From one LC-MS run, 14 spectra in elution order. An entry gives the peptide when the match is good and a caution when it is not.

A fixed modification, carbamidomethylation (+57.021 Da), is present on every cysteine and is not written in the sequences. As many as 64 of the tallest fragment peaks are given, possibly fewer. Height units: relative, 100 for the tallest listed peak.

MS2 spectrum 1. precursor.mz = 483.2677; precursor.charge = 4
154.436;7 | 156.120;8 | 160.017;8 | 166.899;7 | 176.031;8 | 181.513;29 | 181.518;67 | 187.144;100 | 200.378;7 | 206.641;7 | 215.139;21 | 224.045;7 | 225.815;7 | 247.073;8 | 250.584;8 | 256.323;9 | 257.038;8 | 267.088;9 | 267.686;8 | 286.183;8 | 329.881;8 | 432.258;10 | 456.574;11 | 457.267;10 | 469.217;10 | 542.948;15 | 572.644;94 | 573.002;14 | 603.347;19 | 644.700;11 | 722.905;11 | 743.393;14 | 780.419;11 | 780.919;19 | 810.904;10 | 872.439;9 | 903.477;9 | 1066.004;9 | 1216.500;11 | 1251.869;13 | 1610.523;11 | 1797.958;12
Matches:
1. TIGVDKETLELQAQEKK | probable
Formula: C83H144N22O30
Error: -0.1 ppm
Matched intensity: 44%
Bond coverage: 5 of 16
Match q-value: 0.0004
Observed mass: 1929.042 Da
Order taken from the database: T1-I2, G3-V4, K6-E7, T8-Q12, A13-K17
Identified fragments:
- a2, 187.144
- b2, 215.139
- internal TLEL, 457.267
- y15³⁺, 572.644
- y5, 603.347
- y12²⁺, 722.905
- b7, 743.393
- y13²⁺, 780.419
- y13²⁺+i, 780.919

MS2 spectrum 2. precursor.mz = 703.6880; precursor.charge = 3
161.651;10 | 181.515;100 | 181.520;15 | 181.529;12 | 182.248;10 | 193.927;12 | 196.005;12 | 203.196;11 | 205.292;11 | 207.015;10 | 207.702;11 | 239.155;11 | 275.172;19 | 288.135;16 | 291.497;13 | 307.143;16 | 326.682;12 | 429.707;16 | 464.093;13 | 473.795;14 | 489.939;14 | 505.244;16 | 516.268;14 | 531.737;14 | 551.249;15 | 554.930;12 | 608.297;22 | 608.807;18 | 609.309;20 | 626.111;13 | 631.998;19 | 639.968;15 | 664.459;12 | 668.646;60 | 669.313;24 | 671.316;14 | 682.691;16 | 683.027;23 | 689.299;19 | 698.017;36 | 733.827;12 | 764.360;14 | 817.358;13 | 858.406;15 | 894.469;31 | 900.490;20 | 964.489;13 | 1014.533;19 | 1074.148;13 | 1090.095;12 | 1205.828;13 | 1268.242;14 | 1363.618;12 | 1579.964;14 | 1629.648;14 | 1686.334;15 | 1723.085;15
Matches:
1. TDGPKANPLHNALM(ox)NSSAVR | uncertain
Observed mass: 2108.042 Da
Identified fragments:
- b10²⁺, 516.268
- y11²⁺, 608.297
- b12²⁺, 608.807
- b12²⁺+i, 609.309
- precursor-NH3³⁺, 698.017
- b8-NH3, 764.360
- b9, 894.469
- y9-CH4SO, 900.490
- y9, 964.489
- y10-CH4SO, 1014.533

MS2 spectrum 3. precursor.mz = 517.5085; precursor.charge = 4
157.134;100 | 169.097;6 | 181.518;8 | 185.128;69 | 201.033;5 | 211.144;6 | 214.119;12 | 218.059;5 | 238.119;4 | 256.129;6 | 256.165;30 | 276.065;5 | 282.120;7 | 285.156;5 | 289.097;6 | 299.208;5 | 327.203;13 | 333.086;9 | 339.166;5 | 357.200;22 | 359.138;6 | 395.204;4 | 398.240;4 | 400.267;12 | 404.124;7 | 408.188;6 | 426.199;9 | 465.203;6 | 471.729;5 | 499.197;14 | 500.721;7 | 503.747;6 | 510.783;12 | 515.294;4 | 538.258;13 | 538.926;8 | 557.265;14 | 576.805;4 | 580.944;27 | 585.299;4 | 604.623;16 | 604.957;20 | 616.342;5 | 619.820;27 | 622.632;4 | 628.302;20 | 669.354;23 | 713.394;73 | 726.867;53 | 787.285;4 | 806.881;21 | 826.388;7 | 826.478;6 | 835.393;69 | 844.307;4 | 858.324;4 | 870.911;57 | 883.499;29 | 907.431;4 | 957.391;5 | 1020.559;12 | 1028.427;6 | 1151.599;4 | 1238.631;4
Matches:
1. ALAAAGCDVSMHGLPTDRPK | secure
Formula: C86H143N27O28S2
Error: +0.6 ppm
Matched intensity: 84%
Bond coverage: 16 of 19
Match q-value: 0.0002
Source protein: 3-oxoacyl-[acyl-carrier-protein] reductase (CHLRE_12g495850v5, A8JDL8)
Observed mass: 2066.005 Da
Order taken from the database: A1-L2, R18-K20
Identified fragments:
- a2, 157.134
- b2, 185.128
- internal LP, 211.144
- internal AAA, 214.119
- internal GC, 218.059
- b3, 256.165
- internal CD, 276.065
- internal AGC, 289.097
- a4, 299.208
- b4, 327.203
- internal GCD, 333.086
- y6²⁺, 357.200
- b5, 398.240
- y3, 400.267
- internal AGCD, 404.124
- y9²⁺, 510.783
- y4, 515.294
- y14³⁺, 538.258
- y15³⁺, 557.265
- y16³⁺, 580.944
- y17³⁺, 604.623
- y17³⁺+i, 604.957
- y5, 616.342
- y11²⁺, 619.820
- y18³⁺, 628.302
- y12²⁺, 669.354
- y6, 713.394
- y13²⁺, 726.867
- y14²⁺, 806.881
- y15-H2O²⁺, 826.388
- y7, 826.478
- y15²⁺, 835.393
- y16²⁺, 870.911
- y8, 883.499
- y9, 1020.559
- y10, 1151.599
- y11, 1238.631

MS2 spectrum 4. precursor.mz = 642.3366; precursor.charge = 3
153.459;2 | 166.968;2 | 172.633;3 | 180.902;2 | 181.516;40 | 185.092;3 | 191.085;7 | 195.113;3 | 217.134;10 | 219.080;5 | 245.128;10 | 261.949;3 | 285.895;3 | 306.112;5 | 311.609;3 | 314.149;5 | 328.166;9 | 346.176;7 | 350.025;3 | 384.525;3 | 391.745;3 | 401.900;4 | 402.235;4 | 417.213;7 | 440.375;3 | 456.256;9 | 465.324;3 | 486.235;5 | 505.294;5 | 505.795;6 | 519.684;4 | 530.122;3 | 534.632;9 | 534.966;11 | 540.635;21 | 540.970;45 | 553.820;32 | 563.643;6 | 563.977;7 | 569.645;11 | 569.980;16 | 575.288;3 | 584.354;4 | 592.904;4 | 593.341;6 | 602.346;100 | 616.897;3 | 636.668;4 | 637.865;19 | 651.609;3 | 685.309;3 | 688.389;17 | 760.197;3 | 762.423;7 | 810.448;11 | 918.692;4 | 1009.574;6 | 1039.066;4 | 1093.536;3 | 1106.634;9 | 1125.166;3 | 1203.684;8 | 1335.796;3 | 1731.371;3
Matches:
1. SMSPFTAPPPAGTVKPPSR | secure
Formula: C86H137N23O25S
Error: +0.2 ppm
Matched intensity: 61%
Bond coverage: 9 of 18
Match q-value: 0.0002
Observed mass: 1923.988 Da
Order taken from the database: S1-M2, P4-F5, P10-V14, P16-R19
Identified fragments:
- internal SP, 185.092
- a2, 191.085
- internal PP, 195.113
- internal PF-CO, 217.134
- b2, 219.080
- internal PF, 245.128
- b3, 306.112
- internal PFT-H2O, 328.166
- internal PFT, 346.176
- internal PFTA, 417.213
- y4, 456.256
- y10²⁺, 505.294
- y10²⁺+i, 505.795
- y16³⁺, 540.635
- y11²⁺, 553.820
- y17³⁺, 569.645
- y17³⁺+i, 569.980
- y5, 584.354
- y12-H2O²⁺, 593.341
- y12²⁺, 602.346
- y13²⁺, 637.865
- y14²⁺, 688.389
- y16²⁺, 810.448
- y10, 1009.574
- y11, 1106.634
- y12, 1203.684

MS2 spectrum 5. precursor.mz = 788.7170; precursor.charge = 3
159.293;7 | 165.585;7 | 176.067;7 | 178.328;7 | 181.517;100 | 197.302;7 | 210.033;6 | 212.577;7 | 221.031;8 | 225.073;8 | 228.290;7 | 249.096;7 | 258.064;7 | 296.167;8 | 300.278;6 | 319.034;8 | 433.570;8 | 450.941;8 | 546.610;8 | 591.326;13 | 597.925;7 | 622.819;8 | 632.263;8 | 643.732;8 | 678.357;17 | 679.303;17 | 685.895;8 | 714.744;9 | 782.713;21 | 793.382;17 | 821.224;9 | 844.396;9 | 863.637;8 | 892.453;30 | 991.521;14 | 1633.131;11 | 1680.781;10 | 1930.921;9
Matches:
1. QQWDKPQAGGNYVVDSPGVYR | probable
Formula: C105H154N30O33
Error: -0.1 ppm
Matched intensity: 26%
Bond coverage: 5 of 20
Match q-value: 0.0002
Source protein: Sucrose phosphatase-like domain-containing protein (CHLRE_36g759647v5, A0A2K3CMV5)
Observed mass: 2363.129 Da
Order taken from the database: Q1-Y12, P17-R21
Identified fragments:
- y5²⁺, 296.167
- y5, 591.326
- y6, 678.357
- precursor-H2O³⁺, 782.713
- y7, 793.382
- y8, 892.453
- y9, 991.521

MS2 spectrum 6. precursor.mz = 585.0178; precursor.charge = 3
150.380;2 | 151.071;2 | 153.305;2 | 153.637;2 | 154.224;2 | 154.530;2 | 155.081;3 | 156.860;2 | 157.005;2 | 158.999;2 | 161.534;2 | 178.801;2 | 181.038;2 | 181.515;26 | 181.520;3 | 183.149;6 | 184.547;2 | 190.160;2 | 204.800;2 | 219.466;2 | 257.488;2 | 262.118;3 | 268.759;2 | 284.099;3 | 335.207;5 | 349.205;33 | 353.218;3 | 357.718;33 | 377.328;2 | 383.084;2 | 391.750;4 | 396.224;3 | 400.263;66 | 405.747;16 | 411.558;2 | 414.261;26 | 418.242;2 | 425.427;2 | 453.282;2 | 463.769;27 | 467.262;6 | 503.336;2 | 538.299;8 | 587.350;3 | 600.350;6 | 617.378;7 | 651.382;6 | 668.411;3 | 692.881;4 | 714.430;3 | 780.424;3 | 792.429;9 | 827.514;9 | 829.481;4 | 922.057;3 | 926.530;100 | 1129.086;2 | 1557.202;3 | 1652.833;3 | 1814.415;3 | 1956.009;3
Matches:
1. KKVFNPIPGLQAAIEK | probable
Formula: C82H137N21O21
Error: +1.0 ppm
Matched intensity: 58%
Bond coverage: 5 of 15
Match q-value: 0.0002
Source protein: Flagellar radial spoke protein 2 (RSP2, Q6UBQ3)
Observed mass: 1752.032 Da
Order taken from the database: K1-F4, G9-K16
Identified fragments:
- internal PG, 155.081
- internal FN, 262.118
- b6-NH3²⁺, 349.205
- b6²⁺, 357.718
- internal PGLQ, 396.224
- b7-NH3²⁺, 405.747
- b7²⁺, 414.261
- y9²⁺, 463.769
- internal PGLQA, 467.262
- b4, 503.336
- internal PGLQAA, 538.299
- b5-NH3, 600.350
- b5, 617.378
- b6, 714.430
- b7, 827.514
- y8, 829.481
- y9, 926.530

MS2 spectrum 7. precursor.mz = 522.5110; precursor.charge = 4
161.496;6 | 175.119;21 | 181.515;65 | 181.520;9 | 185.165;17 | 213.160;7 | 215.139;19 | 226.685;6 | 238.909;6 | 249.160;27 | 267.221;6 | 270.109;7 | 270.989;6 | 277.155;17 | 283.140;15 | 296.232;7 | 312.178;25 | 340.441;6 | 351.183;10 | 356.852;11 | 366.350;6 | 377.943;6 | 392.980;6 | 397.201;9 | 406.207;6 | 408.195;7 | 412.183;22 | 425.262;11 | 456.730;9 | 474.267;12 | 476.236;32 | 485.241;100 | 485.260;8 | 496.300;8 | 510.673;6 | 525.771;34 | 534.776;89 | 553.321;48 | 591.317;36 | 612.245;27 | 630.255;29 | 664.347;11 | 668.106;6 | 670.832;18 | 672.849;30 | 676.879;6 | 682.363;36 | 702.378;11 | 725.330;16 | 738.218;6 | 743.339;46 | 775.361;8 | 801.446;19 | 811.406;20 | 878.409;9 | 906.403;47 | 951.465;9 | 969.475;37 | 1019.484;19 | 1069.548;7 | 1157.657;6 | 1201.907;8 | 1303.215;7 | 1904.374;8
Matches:
1. MPGQESIYLVGTEEGAIHR | secure
Formula: C90H143N25O30S
Error: -0.2 ppm
Matched intensity: 74%
Bond coverage: 13 of 18
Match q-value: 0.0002
Observed mass: 2086.015 Da
Order taken from the database: M1-S6
Identified fragments:
- y1, 175.119
- internal LV-CO, 185.165
- internal LV, 213.160
- internal IY-CO, 249.160
- internal IY, 277.155
- internal PGQ, 283.140
- y2, 312.178
- y10³⁺, 356.852
- y7-H2O²⁺, 397.201
- y7²⁺, 406.207
- internal PGQE, 412.183
- y3, 425.262
- y8²⁺, 456.730
- y9-H2O²⁺, 476.236
- y9²⁺, 485.241
- y4, 496.300
- y10-H2O²⁺, 525.771
- y10²⁺, 534.776
- y5, 553.321
- y11²⁺, 591.317
- b6-H2O, 612.245
- b6, 630.255
- y6-H2O, 664.347
- y12²⁺, 672.849
- y6, 682.363
- b7-H2O, 725.330
- b7, 743.339
- y7, 811.406
- a8, 878.409
- b8, 906.403
- y9-H2O, 951.465
- y9, 969.475
- b9, 1019.484

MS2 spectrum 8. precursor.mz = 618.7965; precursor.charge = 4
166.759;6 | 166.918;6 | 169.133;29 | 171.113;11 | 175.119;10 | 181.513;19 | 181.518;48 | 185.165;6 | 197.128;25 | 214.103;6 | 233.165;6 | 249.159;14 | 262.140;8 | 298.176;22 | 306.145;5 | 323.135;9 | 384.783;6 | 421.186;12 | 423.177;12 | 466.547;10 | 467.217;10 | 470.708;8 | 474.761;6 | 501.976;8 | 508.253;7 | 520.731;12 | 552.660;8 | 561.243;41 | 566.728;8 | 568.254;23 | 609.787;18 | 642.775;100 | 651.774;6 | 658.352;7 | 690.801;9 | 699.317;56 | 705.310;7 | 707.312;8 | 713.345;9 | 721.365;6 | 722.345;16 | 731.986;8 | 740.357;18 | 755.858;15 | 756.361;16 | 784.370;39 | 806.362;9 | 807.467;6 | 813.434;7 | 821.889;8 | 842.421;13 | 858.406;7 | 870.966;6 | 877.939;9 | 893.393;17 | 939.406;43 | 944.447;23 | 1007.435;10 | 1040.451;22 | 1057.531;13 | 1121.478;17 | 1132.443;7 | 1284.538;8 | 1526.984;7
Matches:
1. EPNKTSTFGLLYNNSTHFMDR | secure
Formula: C108H162N30O35S
Error: +1.2 ppm
Matched intensity: 49%
Bond coverage: 12 of 20
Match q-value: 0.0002
Source protein: Uncharacterized protein (CHLRE_09g390949v5, A8J199)
Observed mass: 2471.157 Da
Order taken from the database: E1-F8, M19-D20
Identified fragments:
- internal GL, 171.113
- y1, 175.119
- internal TFG, 306.145
- b3-H2O, 323.135
- y3, 421.186
- y11³⁺, 466.547
- y9²⁺, 561.243
- y4, 568.254
- y10²⁺, 642.775
- y11-NH3²⁺, 690.801
- y11²⁺, 699.317
- y5, 705.310
- b7-H2O, 740.357
- y12²⁺, 755.858
- y12²⁺+i, 756.361
- y13²⁺, 784.370
- y6, 806.362
- y7, 893.393
- b9-H2O, 944.447
- y8, 1007.435
- b10-H2O, 1057.531
- y9, 1121.478
- y10, 1284.538

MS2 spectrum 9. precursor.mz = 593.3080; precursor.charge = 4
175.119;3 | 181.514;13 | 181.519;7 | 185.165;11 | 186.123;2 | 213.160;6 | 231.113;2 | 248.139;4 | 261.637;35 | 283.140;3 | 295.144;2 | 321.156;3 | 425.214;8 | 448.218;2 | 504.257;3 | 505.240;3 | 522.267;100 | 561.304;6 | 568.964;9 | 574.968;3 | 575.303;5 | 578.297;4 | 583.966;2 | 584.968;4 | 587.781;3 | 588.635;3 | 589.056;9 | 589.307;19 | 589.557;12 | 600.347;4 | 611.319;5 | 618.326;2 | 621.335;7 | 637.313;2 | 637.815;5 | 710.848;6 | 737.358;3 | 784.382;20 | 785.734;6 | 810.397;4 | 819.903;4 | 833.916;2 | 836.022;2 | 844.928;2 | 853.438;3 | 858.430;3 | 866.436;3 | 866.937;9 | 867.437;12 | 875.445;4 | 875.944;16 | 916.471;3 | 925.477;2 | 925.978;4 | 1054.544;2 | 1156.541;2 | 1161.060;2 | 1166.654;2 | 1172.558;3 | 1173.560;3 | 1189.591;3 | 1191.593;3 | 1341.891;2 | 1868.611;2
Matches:
1. QFDGKGTLDNIKGDFLVPSYR | probable
Formula: C107H164N28O33
Error: +0.6 ppm
Matched intensity: 60%
Bond coverage: 5 of 20
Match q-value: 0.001
Source protein: Uncharacterized protein (CHLRE_09g396213v5, A8J0E4)
Observed mass: 2369.203 Da
Order taken from the database: Q1-I11, K12-L16, S19-Y20
Identified fragments:
- y1, 175.119
- internal LV-CO, 185.165
- internal GK, 186.123
- internal LV, 213.160
- a2, 248.139
- y4²⁺, 261.637
- y2-NH3, 321.156
- y3, 425.214
- internal FDGK, 448.218
- y4-H2O, 504.257
- y4-NH3, 505.240
- y4, 522.267
- b16³⁺, 583.966
- precursor-NH3⁴⁺, 589.056
- precursor-NH3⁴⁺+i, 589.307
- precursor-NH3⁴⁺+2i, 589.557
- y5, 621.335
- b16-H2O²⁺, 866.436
- b16-NH3²⁺, 866.937
- b16-NH3²⁺+i, 867.437
- b16²⁺, 875.445
- b17-NH3²⁺, 916.471
- b11-NH3, 1172.558
- b11-NH3+i, 1173.560
- b11, 1189.591

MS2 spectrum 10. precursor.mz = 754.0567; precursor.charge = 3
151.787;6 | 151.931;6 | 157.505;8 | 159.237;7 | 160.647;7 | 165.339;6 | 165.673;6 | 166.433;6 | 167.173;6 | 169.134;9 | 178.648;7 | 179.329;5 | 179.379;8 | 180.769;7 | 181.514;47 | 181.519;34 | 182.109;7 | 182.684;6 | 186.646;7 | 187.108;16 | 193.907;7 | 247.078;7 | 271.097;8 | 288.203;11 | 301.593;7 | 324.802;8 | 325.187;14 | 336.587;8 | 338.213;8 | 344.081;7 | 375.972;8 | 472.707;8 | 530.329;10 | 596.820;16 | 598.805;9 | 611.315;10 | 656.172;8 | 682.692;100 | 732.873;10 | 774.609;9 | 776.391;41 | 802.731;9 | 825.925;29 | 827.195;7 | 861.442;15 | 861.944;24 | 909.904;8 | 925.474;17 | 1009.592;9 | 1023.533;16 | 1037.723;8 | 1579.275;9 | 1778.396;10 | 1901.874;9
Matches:
1. DVPVQAVSSGAGPEAHLDLELR | probable
Formula: C97H158N28O34
Error: -0.6 ppm
Matched intensity: 46%
Bond coverage: 9 of 21
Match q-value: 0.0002
Source protein: C2 domain-containing protein (CHLRE_06g254850v5, A0A2K3DM86)
Observed mass: 2259.148 Da
Order taken from the database: D1-V2, P3-V4, S9-G12, P13-D18, L19-E20, L21-R22
Identified fragments:
- a2, 187.108
- y2, 288.203
- internal PVQ, 325.187
- y4, 530.329
- y10²⁺, 596.820
- y20³⁺, 682.692
- y14²⁺, 732.873
- y15²⁺, 776.391
- y16²⁺, 825.925
- y17²⁺, 861.442
- y17²⁺+i, 861.944
- y18²⁺, 925.474
- y20²⁺, 1023.533

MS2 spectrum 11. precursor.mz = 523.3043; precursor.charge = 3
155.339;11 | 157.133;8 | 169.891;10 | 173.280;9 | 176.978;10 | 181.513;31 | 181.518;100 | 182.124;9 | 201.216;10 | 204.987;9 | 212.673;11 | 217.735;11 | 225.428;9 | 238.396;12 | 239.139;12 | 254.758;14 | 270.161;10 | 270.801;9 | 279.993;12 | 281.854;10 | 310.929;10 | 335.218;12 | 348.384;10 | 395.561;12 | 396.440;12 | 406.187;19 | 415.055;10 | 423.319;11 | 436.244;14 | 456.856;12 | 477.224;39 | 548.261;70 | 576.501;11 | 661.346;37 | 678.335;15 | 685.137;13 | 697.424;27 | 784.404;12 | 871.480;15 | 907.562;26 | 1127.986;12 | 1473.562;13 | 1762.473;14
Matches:
1. LKDGLGLPLLAAACR | probable
Formula: C69H122N20O19S
Error: -0.3 ppm
Matched intensity: 33%
Bond coverage: 5 of 14
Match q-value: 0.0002
Source protein: F-box domain-containing protein (CHLRE_17g738800v5, A0A2K3CRK9)
Observed mass: 1566.891 Da
Order taken from the database: L1-L7, P8-L9, A13-R15
Identified fragments:
- y3, 406.187
- y8²⁺, 436.244
- y4, 477.224
- y5, 548.261
- y6, 661.346
- b7, 697.424
- y8, 871.480
- b9, 907.562

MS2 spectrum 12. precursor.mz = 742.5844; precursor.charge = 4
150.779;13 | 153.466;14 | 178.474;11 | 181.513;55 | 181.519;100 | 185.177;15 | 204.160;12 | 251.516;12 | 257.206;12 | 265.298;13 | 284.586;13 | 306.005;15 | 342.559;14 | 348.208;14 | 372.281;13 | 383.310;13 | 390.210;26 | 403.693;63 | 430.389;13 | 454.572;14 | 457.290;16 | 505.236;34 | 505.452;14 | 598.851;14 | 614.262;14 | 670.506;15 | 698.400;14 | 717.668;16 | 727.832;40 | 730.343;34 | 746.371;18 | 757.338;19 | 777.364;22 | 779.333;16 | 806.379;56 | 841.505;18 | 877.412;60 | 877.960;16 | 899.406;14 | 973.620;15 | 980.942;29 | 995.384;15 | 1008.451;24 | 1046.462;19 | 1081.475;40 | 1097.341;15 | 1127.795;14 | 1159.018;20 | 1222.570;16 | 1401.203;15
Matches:
1. KM(ox)EPEVFMYDQVFEKEDPGFDGASR | probable
Formula: C131H191N31O44S2
Error: -0.6 ppm
Matched intensity: 37%
Bond coverage: 8 of 24
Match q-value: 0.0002
Source protein: Uncharacterized protein (CHLRE_10g424250v5, A8ICC1)
Observed mass: 2966.308 Da
Order taken from the database: K1-V6, Y9-Q11, F13-D17, P18-F20, G22-R25
Identified fragments:
- y4, 390.210
- y8²⁺, 403.693
- y5, 505.236
- y13²⁺, 727.832
- b6, 730.343
- b12²⁺, 757.338
- y14²⁺, 777.364
- y8, 806.379
- b7, 877.412
- b8, 1008.451
- b17²⁺, 1081.475

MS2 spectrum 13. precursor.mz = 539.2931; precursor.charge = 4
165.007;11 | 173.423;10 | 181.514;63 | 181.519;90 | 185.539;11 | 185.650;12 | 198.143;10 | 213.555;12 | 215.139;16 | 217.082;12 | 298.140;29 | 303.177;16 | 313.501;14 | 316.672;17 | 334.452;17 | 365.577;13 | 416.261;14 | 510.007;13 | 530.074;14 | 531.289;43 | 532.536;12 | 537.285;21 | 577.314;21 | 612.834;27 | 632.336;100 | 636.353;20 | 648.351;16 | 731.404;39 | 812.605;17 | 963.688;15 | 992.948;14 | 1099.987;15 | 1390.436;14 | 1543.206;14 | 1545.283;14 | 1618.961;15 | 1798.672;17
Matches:
1. LENGIDKIAQAAAQVTDLQR | probable
Formula: C91H156N28O32
Error: -0.3 ppm
Matched intensity: 37%
Bond coverage: 8 of 19
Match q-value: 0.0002
Observed mass: 2153.143 Da
Order taken from the database: L1-A11, Q19-R20
Identified fragments:
- a2, 215.139
- y2, 303.177
- y5²⁺, 316.672
- y3, 416.261
- y4, 531.289
- b11²⁺, 577.314
- b12²⁺, 612.834
- y5, 632.336
- b13²⁺, 648.351
- y6, 731.404

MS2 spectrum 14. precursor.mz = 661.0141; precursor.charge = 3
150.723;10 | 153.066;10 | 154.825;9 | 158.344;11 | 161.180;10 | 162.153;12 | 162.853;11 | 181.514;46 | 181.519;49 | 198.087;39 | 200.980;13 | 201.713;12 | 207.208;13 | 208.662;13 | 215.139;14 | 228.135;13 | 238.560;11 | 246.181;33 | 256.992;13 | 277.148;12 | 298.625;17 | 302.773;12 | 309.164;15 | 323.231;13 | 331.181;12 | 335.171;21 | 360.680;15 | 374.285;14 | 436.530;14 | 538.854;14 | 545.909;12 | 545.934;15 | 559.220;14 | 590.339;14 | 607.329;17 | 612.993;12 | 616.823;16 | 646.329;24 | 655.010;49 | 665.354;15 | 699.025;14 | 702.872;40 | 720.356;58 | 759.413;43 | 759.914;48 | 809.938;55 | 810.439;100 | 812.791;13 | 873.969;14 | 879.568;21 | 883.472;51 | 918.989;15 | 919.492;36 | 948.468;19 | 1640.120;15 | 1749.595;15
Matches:
1. GSAFTIINTKIDPFDDVK | secure
Formula: C90H141N21O29
Error: +0.0 ppm
Matched intensity: 48%
Bond coverage: 9 of 17
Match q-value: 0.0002
Source protein: Protein kinase domain-containing protein (CHLRE_17g739250v5, A0A2K3CRL8)
Observed mass: 1980.020 Da
Order taken from the database: G1-S2, N8-K10, I11-D12, P13-D16, V17-K18
Identified fragments:
- b3-H2O, 198.087
- y2, 246.181
- y6²⁺, 360.680
- y16³⁺, 612.993
- y11²⁺, 646.329
- precursor-H2O³⁺, 655.010
- y12²⁺, 702.872
- y6, 720.356
- y13²⁺, 759.413
- y13²⁺+i, 759.914
- y14²⁺, 809.938
- y14²⁺+i, 810.439
- y15²⁺, 883.472
- y16²⁺, 918.989
- y8, 948.468

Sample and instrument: Species: Chlamydomonas reinhardtii. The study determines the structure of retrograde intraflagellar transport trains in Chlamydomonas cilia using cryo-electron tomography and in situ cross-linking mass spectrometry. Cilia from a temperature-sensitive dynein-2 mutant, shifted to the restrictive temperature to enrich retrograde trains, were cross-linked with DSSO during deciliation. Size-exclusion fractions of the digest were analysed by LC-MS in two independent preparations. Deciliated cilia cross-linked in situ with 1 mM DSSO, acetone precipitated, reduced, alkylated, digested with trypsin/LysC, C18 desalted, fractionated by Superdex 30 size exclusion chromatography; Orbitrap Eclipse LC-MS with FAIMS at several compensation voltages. The sample: strain: CC-4422 (dhc1b-3, mt+); genotype: dhc1b-3 temperature-sensitive dynein-2 heavy chain mutant; material: cilia; treatment: 34 °C for 10 hours, in situ DSSO cross-linking; medium: Tris-acetate-phosphate (TAP); extract: DSSO cross-linked peptides, size exclusion chromatography fraction; fraction: SEC C4. Digestion protease: trypsin. Mass spectrometer used: Orbitrap Eclipse.